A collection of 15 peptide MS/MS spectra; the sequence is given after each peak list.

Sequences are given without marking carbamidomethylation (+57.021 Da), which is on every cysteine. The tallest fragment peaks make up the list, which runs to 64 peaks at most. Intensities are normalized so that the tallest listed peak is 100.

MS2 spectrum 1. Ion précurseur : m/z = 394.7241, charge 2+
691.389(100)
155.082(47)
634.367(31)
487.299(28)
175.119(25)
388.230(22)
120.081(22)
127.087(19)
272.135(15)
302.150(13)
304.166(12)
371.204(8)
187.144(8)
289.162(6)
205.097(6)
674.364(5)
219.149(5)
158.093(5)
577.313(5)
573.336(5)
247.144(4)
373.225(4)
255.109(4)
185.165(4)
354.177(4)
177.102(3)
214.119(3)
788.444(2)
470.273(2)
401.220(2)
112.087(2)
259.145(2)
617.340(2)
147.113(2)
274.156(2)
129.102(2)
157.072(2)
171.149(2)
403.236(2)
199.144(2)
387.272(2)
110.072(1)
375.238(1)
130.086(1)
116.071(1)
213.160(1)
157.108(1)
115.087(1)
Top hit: PGFVVNR, near certain
Modifications: none
Elemental formula: C36H57N11O9
Cleavages seen: 6 of 6
Peak annotations: 112.087 [R-NH3 immonium], 120.081 [F immonium], 127.087 [a2+], 155.082 [b2+], 157.108 [y1-H2O+], 158.093 [y1-NH3+], 171.149 [internal-VV-CO], 175.119 [y1+], 177.102 [internal-GF-CO], 199.144 [internal-VV], 205.097 [internal-GF], 214.119 [internal-VN], 219.149 [internal-FV-CO], 247.144 [internal-FV], 272.135 [y2-NH3+], 274.156 [a3+], 289.162 [y2+], 302.150 [b3+], 304.166 [internal-GFV], 371.204 [y3-NH3+], 373.225 [a4+], 388.230 [y3+], 401.220 [b4+], 403.236 [internal-GFVV], 470.273 [y4-NH3+], 487.299 [y4+], 617.340 [y5-NH3+], 634.367 [y5+], 674.364 [y6-NH3+], 691.389 [y6+], 788.444 [precursor+]

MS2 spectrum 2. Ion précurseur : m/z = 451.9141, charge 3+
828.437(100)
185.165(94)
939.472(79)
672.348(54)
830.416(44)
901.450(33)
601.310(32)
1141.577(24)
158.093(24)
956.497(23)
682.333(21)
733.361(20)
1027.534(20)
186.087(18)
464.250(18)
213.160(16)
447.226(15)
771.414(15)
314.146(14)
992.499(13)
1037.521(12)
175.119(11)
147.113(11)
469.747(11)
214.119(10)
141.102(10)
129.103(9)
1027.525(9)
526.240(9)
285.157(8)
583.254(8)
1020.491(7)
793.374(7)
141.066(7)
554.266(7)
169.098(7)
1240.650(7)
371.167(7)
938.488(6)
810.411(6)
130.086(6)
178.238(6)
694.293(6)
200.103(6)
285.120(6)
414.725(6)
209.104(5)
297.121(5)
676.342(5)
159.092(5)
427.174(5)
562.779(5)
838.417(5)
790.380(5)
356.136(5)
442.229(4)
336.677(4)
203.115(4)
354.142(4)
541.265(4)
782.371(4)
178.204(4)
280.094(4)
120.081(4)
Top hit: LVNAQGVAHW[Dioxidation]VK, very likely
Modifications: dioxidation on W10
Elemental formula: C61H96N18O17
Cleavages seen: 10 of 11
Taxon: Trichoplusia ni
Peak annotations: 129.103 [y1-H2O+], 130.086 [y1-NH3+], 147.113 [y1+], 158.093 [internal-NA-CO], 159.092 [W immonium], 185.165 [a2+], 186.087 [internal-NA], 200.103 [internal-AQ], 209.104 [internal-AH], 213.160 [b2+], 214.119 [internal-VN], 285.157 [internal-VNA], 314.146 [internal-NAQ], 336.677 [y5++], 356.136 [internal-HW[Dioxidation]], 371.167 [internal-NAQG], 414.725 [y7++], 427.174 [internal-AHW[Dioxidation]], 447.226 [y3-NH3+], 464.250 [y3+], 526.240 [internal-VAHW[Dioxidation]], 562.779 [y10-NH3++], 601.310 [y4+], 672.348 [y5+], 771.414 [y6+], 828.437 [y7+], 939.472 [y8-NH3+], 956.497 [y8+], 1027.534 [y9+], 1141.577 [y10+], 1240.650 [y11+]

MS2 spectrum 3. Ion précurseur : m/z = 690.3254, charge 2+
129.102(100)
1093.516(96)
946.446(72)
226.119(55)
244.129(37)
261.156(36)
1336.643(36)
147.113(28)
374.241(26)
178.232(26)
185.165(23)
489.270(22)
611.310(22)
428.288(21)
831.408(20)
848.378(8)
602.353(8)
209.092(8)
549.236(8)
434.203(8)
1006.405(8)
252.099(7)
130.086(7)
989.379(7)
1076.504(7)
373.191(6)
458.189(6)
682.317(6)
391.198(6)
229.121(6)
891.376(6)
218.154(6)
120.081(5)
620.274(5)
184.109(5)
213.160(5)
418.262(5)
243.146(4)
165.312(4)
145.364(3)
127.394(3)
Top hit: [Carbamyl]-DKFDNDLDLNK, very likely
Modifications: carbamylation on the N-terminus
Elemental formula: C58H90N16O23
Cleavages seen: 9 of 10
Peak annotations: 120.081 [F immonium], 129.102 [y1-H2O+], 130.086 [y1-NH3+], 147.113 [y1+], 243.146 [y2-H2O+], 244.129 [y2-NH3+], 261.156 [y2+], 374.241 [y3+], 391.198 [internal-KFD], 434.203 [b3+], 458.189 [internal-DNDL], 489.270 [y4+], 549.236 [b4+], 602.353 [y5+], 611.310 [y10++], 831.408 [y7+], 891.376 [b7+], 946.446 [y8+], 989.379 [b8-NH3+], 1006.405 [b8+], 1076.504 [y9-NH3+], 1093.516 [y9+]

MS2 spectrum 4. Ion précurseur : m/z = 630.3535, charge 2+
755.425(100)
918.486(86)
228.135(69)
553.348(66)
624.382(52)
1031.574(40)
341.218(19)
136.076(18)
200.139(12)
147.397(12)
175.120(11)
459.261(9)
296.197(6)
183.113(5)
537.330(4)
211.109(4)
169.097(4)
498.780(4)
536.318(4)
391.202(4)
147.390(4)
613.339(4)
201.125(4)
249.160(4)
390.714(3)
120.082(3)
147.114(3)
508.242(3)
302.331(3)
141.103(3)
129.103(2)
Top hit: LNLYMAPPLAR via the M+1 peak, near certain
Modifications: none
Elemental formula: C58H95N15O14S
Cleavages seen: 6 of 10
Peak annotations: 136.076 [Y immonium], 141.103 [internal-AP-CO], 169.097 [internal-AP], 175.120 [y1+], 200.139 [a2+], 211.109 [b2-NH3+], 228.135 [b2+], 341.218 [b3+], 536.318 [y5-NH3+], 553.348 [y5+], 624.382 [y6+], 755.425 [y7+], 918.486 [y8+], 1031.574 [y9+]

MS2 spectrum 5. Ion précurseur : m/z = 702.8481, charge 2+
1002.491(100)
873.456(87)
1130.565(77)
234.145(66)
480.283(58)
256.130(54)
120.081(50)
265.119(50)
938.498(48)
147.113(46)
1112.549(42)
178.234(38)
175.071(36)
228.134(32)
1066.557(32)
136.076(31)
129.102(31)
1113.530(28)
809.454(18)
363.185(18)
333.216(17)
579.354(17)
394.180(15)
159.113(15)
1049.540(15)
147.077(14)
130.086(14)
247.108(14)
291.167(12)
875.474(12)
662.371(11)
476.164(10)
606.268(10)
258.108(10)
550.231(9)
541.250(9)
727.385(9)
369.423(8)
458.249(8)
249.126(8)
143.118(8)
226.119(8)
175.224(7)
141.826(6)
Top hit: SSVQEFM[Oxidation]VFVSK via the M+1 peak, near certain
Modifications: oxidation on M7
Elemental formula: C63H98N14O20S
Cleavages seen: 9 of 11
Taxon: Trichoplusia ni
Peak annotations: 120.081 [F immonium], 129.102 [y1-H2O+], 130.086 [y1-NH3+], 147.077 [a2+], 147.113 [y1+], 175.071 [b2+], 228.134 [internal-VQ], 234.145 [y2+], 256.130 [b3-H2O+], 258.108 [internal-QE], 333.216 [y3+], 394.180 [internal-FM[Oxidation]V], 480.283 [y4+], 541.250 [internal-FM[Oxidation]VF], 579.354 [y5+], 809.454 [y7-CH4SO+], 873.456 [y7+], 938.498 [y8-CH4SO+], 1002.491 [y8+], 1066.557 [y9-CH4SO+], 1112.549 [y9-H2O+], 1113.530 [y9-NH3+], 1130.565 [y9+]

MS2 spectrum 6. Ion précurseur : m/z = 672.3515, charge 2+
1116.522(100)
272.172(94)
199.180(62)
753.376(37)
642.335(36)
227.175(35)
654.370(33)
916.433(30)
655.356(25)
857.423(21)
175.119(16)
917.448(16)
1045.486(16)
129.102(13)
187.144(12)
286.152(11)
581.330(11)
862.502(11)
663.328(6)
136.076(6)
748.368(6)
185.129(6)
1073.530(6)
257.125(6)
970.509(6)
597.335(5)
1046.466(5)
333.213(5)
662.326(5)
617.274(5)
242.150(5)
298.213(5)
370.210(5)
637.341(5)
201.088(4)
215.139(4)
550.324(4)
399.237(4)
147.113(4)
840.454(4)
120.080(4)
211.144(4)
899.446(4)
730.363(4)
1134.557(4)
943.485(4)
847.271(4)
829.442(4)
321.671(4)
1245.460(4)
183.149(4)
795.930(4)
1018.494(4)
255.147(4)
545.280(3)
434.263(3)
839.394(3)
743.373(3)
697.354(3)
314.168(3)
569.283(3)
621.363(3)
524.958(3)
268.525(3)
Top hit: LLAEYGDFTSVK via the M+1 peak, near certain
Modifications: none
Elemental formula: C62H95N13O20
Cleavages seen: 8 of 11
Peak annotations: 120.080 [F immonium], 129.102 [y1-H2O+], 136.076 [Y immonium], 147.113 [y1+], 185.129 [internal-LA], 199.180 [a2+], 201.088 [internal-AE], 227.175 [b2+], 298.213 [b3+], 333.213 [y3+], 434.263 [y4+], 581.330 [y5+], 753.376 [y7+], 916.433 [y8+], 1045.486 [y9+], 1116.522 [y10+]

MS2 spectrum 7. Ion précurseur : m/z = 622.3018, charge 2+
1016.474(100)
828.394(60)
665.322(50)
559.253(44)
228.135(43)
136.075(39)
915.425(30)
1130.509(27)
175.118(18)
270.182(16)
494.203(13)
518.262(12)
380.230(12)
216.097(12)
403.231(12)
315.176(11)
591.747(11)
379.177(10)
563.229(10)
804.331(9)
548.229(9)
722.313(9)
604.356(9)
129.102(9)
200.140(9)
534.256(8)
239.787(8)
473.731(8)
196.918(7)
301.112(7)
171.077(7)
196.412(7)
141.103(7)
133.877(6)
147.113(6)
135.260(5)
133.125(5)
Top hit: INTSYFN[Deamidated]NAAK, very likely; INTSYFNN[Deamidated]AAK, long shot
Modifications: deamidation on N7
Elemental formula: C55H82N14O19
Cleavages seen: 8 of 10
Taxon: Trichoplusia ni
Peak annotations (best match): 129.102 [y1-H2O+], 136.075 [Y immonium], 147.113 [y1+], 200.140 [a2+], 216.097 [internal-NT], 228.135 [b2+], 301.112 [internal-N[Deamidated]NA], 403.231 [y4+], 518.262 [y5+], 665.322 [y6+], 828.394 [y7+], 915.425 [y8+], 1016.474 [y9+], 1130.509 [y10+]

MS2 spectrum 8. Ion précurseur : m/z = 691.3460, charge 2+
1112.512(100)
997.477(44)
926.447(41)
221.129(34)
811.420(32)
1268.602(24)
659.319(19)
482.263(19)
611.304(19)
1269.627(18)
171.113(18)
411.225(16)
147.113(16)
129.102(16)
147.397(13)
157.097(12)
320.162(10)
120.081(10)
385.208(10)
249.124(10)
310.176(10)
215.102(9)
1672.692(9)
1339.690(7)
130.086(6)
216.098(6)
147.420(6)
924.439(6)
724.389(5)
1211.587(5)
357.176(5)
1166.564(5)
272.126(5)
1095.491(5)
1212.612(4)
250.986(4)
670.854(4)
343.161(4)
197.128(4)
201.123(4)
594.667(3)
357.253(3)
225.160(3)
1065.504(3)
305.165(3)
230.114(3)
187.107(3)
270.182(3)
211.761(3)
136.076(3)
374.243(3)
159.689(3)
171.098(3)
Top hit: LGVN[Deamidated]ADSIEATYK, near certain
Modifications: deamidation on N4
Elemental formula: C60H96N14O23
Cleavages seen: 12 of 12
Taxon: Trichoplusia ni
Peak annotations: 129.102 [y1-H2O+], 130.086 [y1-NH3+], 136.076 [Y immonium], 147.113 [y1+], 157.097 [internal-GV], 171.113 [b2+], 187.107 [internal-VN[Deamidated]-CO], 201.123 [internal-SI], 215.102 [internal-VN[Deamidated]], 270.182 [b3+], 272.126 [internal-GVN[Deamidated]], 310.176 [y2+], 343.161 [internal-GVN[Deamidated]A], 385.208 [b4+], 411.225 [y3+], 482.263 [y4+], 611.304 [y5+], 724.389 [y6+], 811.420 [y7+], 926.447 [y8+], 997.477 [y9+], 1095.491 [y10-NH3+], 1112.512 [y10+], 1211.587 [y11+], 1268.602 [y12+]

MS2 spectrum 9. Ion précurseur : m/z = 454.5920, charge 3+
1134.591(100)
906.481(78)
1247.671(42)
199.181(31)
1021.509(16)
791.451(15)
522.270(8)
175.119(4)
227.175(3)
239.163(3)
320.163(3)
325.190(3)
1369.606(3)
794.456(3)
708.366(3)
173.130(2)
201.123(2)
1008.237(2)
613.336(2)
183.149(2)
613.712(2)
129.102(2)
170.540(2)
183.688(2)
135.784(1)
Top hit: IIIDDRLPYSR via the M+1 peak, near certain
Modifications: none
Elemental formula: C61H101N17O18
Cleavages seen: 7 of 10
Taxon: Trichoplusia ni
Peak annotations: 175.119 [y1+], 199.181 [a2+], 227.175 [b2+], 522.270 [y4+], 791.451 [y6+], 906.481 [y7+], 1021.509 [y8+], 1134.591 [y9+], 1247.671 [y10+]

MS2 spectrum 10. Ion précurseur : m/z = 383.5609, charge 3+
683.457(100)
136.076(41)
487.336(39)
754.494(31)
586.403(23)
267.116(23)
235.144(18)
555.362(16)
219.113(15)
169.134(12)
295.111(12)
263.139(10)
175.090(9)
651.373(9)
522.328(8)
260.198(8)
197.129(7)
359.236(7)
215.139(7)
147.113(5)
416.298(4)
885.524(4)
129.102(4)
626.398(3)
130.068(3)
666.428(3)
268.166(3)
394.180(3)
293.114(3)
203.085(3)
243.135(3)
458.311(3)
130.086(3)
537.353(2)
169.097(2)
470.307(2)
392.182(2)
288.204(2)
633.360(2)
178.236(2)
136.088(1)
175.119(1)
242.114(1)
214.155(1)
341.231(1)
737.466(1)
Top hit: VYMAPVALRK via the M+1 peak, near certain
Modifications: none
Elemental formula: C53H90N14O12S
Cleavages seen: 7 of 9
Taxon: Trichoplusia ni
Peak annotations: 129.102 [y1-H2O+], 130.086 [y1-NH3+], 136.076 [Y immonium], 147.113 [y1+], 169.097 [internal-AP], 169.134 [internal-PV-CO], 175.090 [internal-MA-CO], 197.129 [internal-PV], 203.085 [internal-MA], 235.144 [a2+], 263.139 [b2+], 267.116 [internal-YM-CO], 268.166 [internal-APV], 295.111 [internal-YM], 341.231 [internal-ALR], 394.180 [b3+], 416.298 [y3+], 470.307 [y4-NH3+], 487.336 [y4+], 537.353 [internal-PVALR], 586.403 [y5+], 666.428 [y6-NH3+], 683.457 [y6+], 737.466 [y7-NH3+], 754.494 [y7+]

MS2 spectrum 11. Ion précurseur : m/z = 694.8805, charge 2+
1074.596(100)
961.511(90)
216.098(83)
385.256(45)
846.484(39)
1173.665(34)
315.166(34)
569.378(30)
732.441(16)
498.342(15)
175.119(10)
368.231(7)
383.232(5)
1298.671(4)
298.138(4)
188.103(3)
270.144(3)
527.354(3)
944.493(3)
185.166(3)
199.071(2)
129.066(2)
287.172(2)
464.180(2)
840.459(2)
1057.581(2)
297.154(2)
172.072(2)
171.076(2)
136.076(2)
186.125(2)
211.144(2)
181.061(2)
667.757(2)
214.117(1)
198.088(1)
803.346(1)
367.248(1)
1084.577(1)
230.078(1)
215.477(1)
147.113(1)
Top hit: TNVLN[Deamidated]NYALPLR, near certain
Modifications: deamidation on N5
Elemental formula: C62H101N17O19
Cleavages seen: 9 of 11
Taxon: Trichoplusia ni
Peak annotations: 136.076 [Y immonium], 175.119 [y1+], 186.125 [internal-NV-CO], 188.103 [a2+], 198.088 [b2-H2O+], 199.071 [b2-NH3+], 211.144 [internal-LP], 214.117 [internal-NV], 216.098 [b2+], 230.078 [internal-N[Deamidated]N], 287.172 [a3+], 297.154 [b3-H2O+], 298.138 [b3-NH3+], 315.166 [b3+], 367.248 [y3-H2O+], 368.231 [y3-NH3+], 385.256 [y3+], 464.180 [internal-N[Deamidated]NYA], 498.342 [y4+], 569.378 [y5+], 732.441 [y6+], 846.484 [y7+], 944.493 [y8-NH3+], 961.511 [y8+], 1074.596 [y9+], 1173.665 [y10+]

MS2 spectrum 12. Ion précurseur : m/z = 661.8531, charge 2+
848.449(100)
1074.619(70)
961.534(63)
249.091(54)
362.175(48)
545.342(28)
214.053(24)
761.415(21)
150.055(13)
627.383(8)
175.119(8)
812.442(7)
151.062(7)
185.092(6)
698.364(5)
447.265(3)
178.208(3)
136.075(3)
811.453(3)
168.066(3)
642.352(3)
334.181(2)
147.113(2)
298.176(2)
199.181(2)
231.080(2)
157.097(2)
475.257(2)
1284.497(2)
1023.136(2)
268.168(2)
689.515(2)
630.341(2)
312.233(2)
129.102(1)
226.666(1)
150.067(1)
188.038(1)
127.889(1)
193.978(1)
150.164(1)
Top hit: TM[Oxidation]LISTN[Deamidated]GSIIR, very likely
Modifications: oxidation on M2 and deamidation on N7
Elemental formula: C55H99N15O20S
Cleavages seen: 6 of 11
Taxon: Trichoplusia ni
Peak annotations: 175.119 [y1+], 185.092 [b2-CH4SO+], 231.080 [b2-H2O+], 249.091 [b2+], 298.176 [b3-CH4SO+], 334.181 [a3+], 362.175 [b3+], 447.265 [a4+], 475.257 [b4+], 545.342 [y5+], 642.352 [y6-H2O+], 761.415 [y7+], 848.449 [y8+], 961.534 [y9+], 1074.619 [y10+]

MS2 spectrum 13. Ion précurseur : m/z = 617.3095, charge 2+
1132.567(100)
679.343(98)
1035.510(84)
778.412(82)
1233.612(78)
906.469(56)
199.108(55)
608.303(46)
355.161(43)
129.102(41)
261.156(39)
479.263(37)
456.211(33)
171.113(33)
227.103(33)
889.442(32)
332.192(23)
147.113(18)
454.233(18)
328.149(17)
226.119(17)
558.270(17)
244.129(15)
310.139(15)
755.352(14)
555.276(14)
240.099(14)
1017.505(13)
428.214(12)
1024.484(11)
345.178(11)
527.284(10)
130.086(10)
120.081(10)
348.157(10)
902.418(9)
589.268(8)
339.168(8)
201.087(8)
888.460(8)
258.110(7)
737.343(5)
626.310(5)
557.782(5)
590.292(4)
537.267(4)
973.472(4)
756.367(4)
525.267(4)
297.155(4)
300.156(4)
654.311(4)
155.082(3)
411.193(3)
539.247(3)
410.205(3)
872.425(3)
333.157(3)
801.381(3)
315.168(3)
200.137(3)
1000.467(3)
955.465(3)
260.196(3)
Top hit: TPEQVAEFANK, near certain
Modifications: none
Elemental formula: C54H84N14O19
Cleavages seen: 10 of 10
Taxon: Trichoplusia ni
Peak annotations: 120.081 [F immonium], 129.102 [y1-H2O+], 130.086 [y1-NH3+], 147.113 [y1+], 171.113 [a2+], 199.108 [b2+], 201.087 [internal-AE], 227.103 [internal-PE], 240.099 [internal-EQ-H2O], 244.129 [y2-NH3+], 258.110 [internal-EQ], 261.156 [y2+], 300.156 [a3+], 310.139 [b3-H2O+], 315.168 [y3-NH3+], 328.149 [b3+], 332.192 [y3+], 333.157 [internal-FAN], 348.157 [internal-AEF], 355.161 [internal-PEQ], 428.214 [a4+], 454.233 [internal-PEQV], 456.211 [b4+], 479.263 [y4+], 525.267 [internal-PEQVA], 527.284 [a5+], 537.267 [b5-H2O+], 555.276 [b5+], 557.782 [y10-H2O++], 558.270 [y10-NH3++], 590.292 [y5-H2O+], 608.303 [y5+], 626.310 [b6+], 654.311 [internal-PEQVAE], 679.343 [y6+], 737.343 [b7-H2O+], 755.352 [b7+], 778.412 [y7+], 888.460 [y8-H2O+], 889.442 [y8-NH3+], 902.418 [b8+], 906.469 [y8+], 955.465 [b9-H2O+], 973.472 [b9+], 1017.505 [y9-H2O+], 1035.510 [y9+], 1132.567 [y10+], 1233.612 [precursor+]

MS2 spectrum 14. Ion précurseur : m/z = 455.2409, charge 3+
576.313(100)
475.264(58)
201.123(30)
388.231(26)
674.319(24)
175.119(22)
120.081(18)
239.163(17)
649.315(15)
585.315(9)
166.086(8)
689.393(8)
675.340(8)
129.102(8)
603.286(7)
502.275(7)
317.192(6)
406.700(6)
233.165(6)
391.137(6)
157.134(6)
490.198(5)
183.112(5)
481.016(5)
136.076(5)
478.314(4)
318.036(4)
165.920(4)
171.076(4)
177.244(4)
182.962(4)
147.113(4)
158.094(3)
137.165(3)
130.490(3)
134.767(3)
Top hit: VM[Oxidation]GGEIAITSAAAR via the M+1 peak, near certain
Modifications: oxidation on M2
Elemental formula: C56H99N17O20S
Cleavages seen: 8 of 13
Peak annotations: 158.094 [y1-NH3+], 175.119 [y1+], 183.112 [b2-CH4SO+], 317.192 [y3+], 388.231 [y4+], 475.264 [y5+], 490.198 [b5+], 576.313 [y6+], 603.286 [b6+], 674.319 [b7+], 689.393 [y7+]

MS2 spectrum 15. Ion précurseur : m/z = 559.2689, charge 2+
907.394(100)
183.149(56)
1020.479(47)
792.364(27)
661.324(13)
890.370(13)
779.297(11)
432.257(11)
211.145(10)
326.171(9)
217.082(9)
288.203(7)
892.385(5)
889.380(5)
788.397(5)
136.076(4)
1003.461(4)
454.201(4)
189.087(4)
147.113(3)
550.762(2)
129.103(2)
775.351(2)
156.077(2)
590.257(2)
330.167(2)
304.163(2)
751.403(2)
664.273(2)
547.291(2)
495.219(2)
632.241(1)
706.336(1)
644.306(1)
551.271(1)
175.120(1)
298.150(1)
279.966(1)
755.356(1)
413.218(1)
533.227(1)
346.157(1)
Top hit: PIDMNDREK, near certain
Modifications: none
Elemental formula: C45H76N14O17S
Cleavages seen: 7 of 8
Taxon: Trichoplusia ni
Peak annotations: 129.103 [y1-H2O+], 147.113 [y1+], 183.149 [a2+], 211.145 [b2+], 326.171 [b3+], 432.257 [y3+], 454.201 [y7++], 547.291 [y4+], 550.762 [precursor-NH3++], 644.306 [y5-NH3+], 661.324 [y5+], 775.351 [y6-NH3+], 792.364 [y6+], 889.380 [y7-H2O+], 890.370 [y7-NH3+], 907.394 [y7+], 1003.461 [y8-NH3+], 1020.479 [y8+]

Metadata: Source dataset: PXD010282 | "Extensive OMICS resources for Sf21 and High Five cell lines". The study covers Spodoptera frugiperda and Trichoplusia ni. Digest: trypsin. Peaks come from MaxQuant's processed lists, in which most multiply charged fragments are given as 1+.